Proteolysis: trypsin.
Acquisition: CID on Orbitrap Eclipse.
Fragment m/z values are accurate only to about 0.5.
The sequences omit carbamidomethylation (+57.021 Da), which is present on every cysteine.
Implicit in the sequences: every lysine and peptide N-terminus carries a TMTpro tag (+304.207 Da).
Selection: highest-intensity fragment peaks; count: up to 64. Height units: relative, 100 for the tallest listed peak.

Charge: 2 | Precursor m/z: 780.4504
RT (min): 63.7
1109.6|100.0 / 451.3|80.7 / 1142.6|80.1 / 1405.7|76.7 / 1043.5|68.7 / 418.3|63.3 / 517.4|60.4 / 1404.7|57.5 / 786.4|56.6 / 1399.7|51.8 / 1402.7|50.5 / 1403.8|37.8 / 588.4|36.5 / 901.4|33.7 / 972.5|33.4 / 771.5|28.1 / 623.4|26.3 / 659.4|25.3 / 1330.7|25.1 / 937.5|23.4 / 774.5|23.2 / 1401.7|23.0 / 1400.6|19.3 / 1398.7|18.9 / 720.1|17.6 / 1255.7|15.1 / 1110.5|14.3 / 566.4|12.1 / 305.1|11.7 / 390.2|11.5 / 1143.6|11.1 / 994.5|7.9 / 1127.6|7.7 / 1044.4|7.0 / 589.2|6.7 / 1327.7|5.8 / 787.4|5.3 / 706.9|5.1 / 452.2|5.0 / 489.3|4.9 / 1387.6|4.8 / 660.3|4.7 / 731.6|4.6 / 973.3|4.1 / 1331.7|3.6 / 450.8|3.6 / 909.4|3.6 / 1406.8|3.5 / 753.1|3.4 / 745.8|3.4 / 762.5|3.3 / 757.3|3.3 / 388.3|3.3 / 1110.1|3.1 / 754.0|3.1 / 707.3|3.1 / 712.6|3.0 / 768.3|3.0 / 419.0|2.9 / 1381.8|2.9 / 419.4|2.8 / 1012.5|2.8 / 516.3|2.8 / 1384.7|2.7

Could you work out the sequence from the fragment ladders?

The precursor has m/z 780.4504 and charge 2+, which gives a neutral mass of 1558.886 Da.

For the y series, read from the C-terminus and start from water plus a proton (19.018):
y1 451.3: +432.3 = K(+304.21)
y2 566.4: +115.1 = D
y3 623.4: +57.0 = G
y4 786.4: +163.0 = Y
y5 901.4: +115.0 = D
y6 972.5: +71.1 = A
y7 1043.5: +71.0 = A
y8 1142.6: +99.1 = V
Spacing between the final y ion and MH+: 417.3 = L/I with the terminal +304.21

b ladder (N-terminus first), start = proton (1.007):
b1 418.3: +417.3 = L/I with the terminal +304.21
b2 517.4: +99.1 = V
b3 588.4: +71.0 = A
b4 659.4: +71.0 = A
b5 774.5: +115.1 = D
b6 937.5: +163.0 = Y
b7 994.5: +57.0 = G
b8 1109.6: +115.1 = D
Whole peptide (MH+, less water) minus the last b ion: 432.3 = K(+304.21)

Matched to LVAADYGDK, 1558.885 Da calc. Telling L from I takes more than these masses.

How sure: very high
Interpreted peaks:
| m/z | ion |
|---|---|
| 451.3 | y_1+ |
| 566.4 | y_2+ |
| 623.4 | y_3+ |
| 786.4 | y_4+ |
| 901.4 | y_5+ |
| 972.5 | y_6+ |
| 1043.5 | y_7+ |
| 1142.6 | y_8+ |
| 418.3 | b_1+ |
| 517.4 | b_2+ |
| 588.4 | b_3+ |
| 659.4 | b_4+ |
| 774.5 | b_5+ |
| 937.5 | b_6+ |
| 994.5 | b_7+ |
| 1109.6 | b_8+ |
| 768.3 | y_4-H2O+ |
| 390.2 | a_1+ |
| 489.3 | a_2+ |
| 909.4 | a_6+ |
| 771.5 | p-H2O++ |
| 452.2 | y_1+ iso1 |
| 589.2 | b_3+ iso1 |
| 660.3 | b_4+ iso1 |
| 787.4 | y_4+ iso1 |
| 973.3 | y_6+ iso1 |
| 1044.4 | y_7+ iso1 |
| 1143.6 | y_8+ iso1 |